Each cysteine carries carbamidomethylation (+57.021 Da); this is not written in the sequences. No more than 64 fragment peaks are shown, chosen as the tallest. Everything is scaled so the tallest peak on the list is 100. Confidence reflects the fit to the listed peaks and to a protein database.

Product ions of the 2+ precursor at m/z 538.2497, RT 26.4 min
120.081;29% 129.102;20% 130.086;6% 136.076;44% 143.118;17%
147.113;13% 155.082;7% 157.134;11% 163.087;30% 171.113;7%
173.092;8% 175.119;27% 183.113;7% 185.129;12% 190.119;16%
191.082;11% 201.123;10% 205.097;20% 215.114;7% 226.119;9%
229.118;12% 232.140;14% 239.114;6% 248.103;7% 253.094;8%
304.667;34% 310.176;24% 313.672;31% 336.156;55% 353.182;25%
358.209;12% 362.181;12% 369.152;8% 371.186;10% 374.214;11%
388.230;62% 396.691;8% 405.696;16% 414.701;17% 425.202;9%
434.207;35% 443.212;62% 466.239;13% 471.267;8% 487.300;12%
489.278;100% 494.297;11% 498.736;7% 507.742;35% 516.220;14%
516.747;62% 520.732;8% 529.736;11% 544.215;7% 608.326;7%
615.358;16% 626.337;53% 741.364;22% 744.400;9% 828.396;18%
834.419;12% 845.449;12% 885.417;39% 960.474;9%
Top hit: (carb)-FGSDHTGVGR (99%)
Mods: carbamylation on the N-terminus
Formula: C44H66N16O16
Matched intensity: 53%
Source protein: Shiftless antiviral inhibitor of ribosomal frameshifting protein (SHFL, Q9NUL5)
Location: 35-44
Measured neutral mass: 1074.485 Da
Identified fragments: 175.119 [y1]; 232.140 [y2]; 388.230 [y4]; 489.278 [y5]; 626.337 [y6]; 313.672 [y6++]; 741.364 [y7]; 371.186 [y7++]; 828.396 [y8]; 414.701 [y8++]; 885.417 [y9]; 443.212 [y9++]; 191.082 [b1]; 248.103 [b2]; 215.114 [y2-NH3]; 471.267 [y5-H2O]; 608.326 [y6-H2O]; 304.667 [y6-H2O++]; 362.181 [y7-H2O++]; 405.696 [y8-H2O++]; 434.207 [y9-H2O++]; 163.087 [a1]; 529.736 [prec-NH3++]; 239.114 [int(HT)]; 253.094 [int(DH)]; 120.081 [imm(F)]

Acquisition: The sample under study is from Homo sapiens. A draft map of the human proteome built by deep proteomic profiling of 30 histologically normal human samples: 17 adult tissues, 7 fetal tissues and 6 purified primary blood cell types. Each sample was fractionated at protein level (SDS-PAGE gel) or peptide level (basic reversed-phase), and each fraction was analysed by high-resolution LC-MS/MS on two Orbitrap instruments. Recorded for this sample: clinical group: histologically normal; time: adult; material: CD4+ T cells; extract: basic reversed-phase peptide fractionation; method: basic reversed-phase fractionation, LTQ Orbitrap Elite; fraction: 21. Protease: trypsin. Fragmented using HCD.